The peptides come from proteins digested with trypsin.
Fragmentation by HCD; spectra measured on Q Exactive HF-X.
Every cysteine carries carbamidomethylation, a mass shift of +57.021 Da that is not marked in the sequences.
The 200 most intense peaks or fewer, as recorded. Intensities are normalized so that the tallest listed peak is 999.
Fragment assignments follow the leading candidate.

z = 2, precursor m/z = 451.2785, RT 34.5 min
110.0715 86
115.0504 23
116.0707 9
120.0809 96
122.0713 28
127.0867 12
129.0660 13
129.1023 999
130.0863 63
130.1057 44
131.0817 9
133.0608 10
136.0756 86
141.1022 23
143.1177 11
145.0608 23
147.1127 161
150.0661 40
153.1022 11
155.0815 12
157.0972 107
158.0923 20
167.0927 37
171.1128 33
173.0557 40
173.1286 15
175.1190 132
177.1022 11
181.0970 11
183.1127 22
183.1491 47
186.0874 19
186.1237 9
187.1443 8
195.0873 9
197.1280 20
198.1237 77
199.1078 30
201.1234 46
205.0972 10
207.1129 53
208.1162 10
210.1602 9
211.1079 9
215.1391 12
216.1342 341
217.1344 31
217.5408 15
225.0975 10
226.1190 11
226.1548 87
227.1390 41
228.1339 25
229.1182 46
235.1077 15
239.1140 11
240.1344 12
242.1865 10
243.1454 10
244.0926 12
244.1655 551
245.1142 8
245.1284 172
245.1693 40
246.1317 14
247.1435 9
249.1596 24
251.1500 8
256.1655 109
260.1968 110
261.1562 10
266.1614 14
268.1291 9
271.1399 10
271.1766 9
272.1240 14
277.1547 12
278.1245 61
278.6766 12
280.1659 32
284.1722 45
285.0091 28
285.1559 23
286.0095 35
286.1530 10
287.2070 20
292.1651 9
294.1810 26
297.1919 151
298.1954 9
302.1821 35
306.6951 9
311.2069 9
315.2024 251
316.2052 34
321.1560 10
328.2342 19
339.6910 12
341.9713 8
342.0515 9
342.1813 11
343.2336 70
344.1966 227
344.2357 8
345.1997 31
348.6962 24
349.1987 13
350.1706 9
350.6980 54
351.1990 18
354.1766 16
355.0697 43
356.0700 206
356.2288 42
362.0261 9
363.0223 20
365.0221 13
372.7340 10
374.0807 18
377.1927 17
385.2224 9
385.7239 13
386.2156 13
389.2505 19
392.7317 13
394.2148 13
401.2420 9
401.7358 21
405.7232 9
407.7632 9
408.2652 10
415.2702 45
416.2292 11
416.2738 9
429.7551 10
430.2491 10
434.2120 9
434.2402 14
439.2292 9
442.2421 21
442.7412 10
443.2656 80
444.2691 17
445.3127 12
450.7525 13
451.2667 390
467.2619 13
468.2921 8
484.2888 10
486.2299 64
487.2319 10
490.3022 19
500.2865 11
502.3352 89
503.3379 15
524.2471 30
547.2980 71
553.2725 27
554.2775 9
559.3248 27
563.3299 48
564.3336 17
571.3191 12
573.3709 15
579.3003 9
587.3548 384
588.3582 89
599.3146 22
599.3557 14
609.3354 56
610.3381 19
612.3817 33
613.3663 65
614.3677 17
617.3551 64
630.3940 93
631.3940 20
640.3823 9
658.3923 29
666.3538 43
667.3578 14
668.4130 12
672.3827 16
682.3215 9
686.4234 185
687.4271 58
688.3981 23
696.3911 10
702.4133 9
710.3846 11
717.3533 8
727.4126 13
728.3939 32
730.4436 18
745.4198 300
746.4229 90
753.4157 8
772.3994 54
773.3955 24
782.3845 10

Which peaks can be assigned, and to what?
120.08 [imm. F], 129.10 [y1-H2O], 130.09 [y1-NH3], 130.11 [y1-H2O isotope], 147.11 [y1], 198.12 [b2-H2O], 199.11 [b2-NH3], 216.13 [b2], 226.15 [y2-H2O], 227.14 [y2-NH3], 244.17 [y2], 245.17 [y2 isotope], 280.17 [b5++], 287.21 [a3], 294.18 [y5++], 297.19 [b3-H2O], 298.20 [b3-H2O isotope], 315.20 [b3], 316.21 [b3 isotope], 343.23 [y3], 344.20 [int. VPF], 344.24 [y3 isotope], 345.20 [int. VPF isotope], 407.76 [y7++], 443.27 [int. VPFV], 444.27 [int. VPFV isotope], 490.30 [y4], 559.32 [b5], 587.35 [y5], 588.36 [y5 isotope], 630.39 [a6], 631.39 [a6 isotope], 640.38 [b6-H2O], 658.39 [b6], 686.42 [y6], 687.43 [y6 isotope]

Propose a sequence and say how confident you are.
SKVPFVPK (prob. 0.99)

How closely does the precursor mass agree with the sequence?
A theoretical m/z of 451.2789 puts the error at -0.9 ppm.

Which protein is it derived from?
cysteine--tRNA ligase (A0A0F7SK23), residues 63 to 70.

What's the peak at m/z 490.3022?
Ion: y4. m/z: 490.3022. Corresponds to the last 4 residues (FVPK), charge 1+.